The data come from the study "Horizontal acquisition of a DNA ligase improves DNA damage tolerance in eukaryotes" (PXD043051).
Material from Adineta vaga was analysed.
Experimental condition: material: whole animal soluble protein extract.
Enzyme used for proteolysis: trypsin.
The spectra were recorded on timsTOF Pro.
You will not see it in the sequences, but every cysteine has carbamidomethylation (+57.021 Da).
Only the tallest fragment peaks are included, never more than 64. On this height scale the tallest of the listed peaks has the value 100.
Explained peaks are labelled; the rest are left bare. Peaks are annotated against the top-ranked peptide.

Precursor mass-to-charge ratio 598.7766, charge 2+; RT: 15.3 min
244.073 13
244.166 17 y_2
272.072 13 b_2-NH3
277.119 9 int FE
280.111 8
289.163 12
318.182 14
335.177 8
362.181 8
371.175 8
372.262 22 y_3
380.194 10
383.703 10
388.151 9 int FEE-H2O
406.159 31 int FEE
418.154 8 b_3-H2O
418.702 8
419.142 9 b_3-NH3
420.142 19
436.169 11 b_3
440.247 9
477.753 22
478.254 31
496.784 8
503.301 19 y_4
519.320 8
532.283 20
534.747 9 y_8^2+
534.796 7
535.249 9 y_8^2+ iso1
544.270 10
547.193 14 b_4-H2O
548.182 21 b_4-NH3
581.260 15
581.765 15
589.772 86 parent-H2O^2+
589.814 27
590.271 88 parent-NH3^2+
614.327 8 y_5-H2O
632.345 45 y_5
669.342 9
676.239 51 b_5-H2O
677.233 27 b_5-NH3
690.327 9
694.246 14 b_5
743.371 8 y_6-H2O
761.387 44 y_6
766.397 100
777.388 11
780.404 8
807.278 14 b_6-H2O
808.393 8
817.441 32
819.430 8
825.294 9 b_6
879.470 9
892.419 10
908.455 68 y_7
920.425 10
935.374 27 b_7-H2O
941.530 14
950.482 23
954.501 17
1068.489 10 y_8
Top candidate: QCFEEMKPK
Estimated confidence: high
Also possible: nothing close
Formula: C51H81N13O16S2
Calculated mass: 1195.5366 Da
Precursor error: +1.7 ppm
Matched intensity: 56%
Cleavages seen: 7 of 8
Observed mass: 1195.539 Da
Order not fixed by the main ion series: P8-K9